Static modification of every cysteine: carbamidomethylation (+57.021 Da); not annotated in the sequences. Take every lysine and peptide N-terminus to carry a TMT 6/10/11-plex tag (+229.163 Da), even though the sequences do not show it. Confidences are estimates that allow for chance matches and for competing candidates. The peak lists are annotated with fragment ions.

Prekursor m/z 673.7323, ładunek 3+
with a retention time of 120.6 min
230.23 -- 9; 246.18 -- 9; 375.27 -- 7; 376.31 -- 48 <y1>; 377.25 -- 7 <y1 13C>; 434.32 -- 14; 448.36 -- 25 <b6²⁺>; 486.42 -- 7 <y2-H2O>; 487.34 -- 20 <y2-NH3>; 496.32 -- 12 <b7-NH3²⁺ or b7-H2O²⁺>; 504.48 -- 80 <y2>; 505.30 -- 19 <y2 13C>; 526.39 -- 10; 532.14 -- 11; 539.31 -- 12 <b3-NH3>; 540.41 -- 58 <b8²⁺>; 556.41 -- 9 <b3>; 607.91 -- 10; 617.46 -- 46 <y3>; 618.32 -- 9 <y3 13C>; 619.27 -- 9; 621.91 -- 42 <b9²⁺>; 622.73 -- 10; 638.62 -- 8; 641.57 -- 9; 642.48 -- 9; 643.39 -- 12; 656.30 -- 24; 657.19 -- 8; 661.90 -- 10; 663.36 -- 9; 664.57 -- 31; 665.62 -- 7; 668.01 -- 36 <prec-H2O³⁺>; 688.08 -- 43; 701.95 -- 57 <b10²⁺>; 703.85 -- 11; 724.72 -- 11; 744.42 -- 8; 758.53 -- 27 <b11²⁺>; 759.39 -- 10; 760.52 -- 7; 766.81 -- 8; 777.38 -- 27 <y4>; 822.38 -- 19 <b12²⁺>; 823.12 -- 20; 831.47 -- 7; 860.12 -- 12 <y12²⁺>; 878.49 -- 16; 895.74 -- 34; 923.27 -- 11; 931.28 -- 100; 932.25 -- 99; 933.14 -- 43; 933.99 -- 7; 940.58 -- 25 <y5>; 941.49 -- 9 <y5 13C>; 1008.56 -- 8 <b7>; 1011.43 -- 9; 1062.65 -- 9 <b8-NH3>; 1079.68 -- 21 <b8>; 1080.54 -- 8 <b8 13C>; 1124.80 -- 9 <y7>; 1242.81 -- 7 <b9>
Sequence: AVRPLELAYCLQK 0.99
Precursor error: -0.1 ppm; Explained intensity: 50%; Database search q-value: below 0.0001; From protein: Ubl carboxyl-terminal hydrolase 18 (USP18, Q9UMW8); Location: 117-129; Measured neutral mass: 2018.175 Da; Residues the ladder does not order: V2-R3, P4-E6

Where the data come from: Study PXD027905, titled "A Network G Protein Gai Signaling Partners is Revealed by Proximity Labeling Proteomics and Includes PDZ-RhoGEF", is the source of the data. Source organism: Homo sapiens. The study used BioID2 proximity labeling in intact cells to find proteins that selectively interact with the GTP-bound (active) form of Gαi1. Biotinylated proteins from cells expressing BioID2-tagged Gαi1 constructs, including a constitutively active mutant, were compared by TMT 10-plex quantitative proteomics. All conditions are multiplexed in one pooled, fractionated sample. Peptides were generated by digestion with trypsin. The fragmentation method was CID, and the measurements were made on Orbitrap Fusion. The fragment scans are low resolution (about ±0.5 m/z).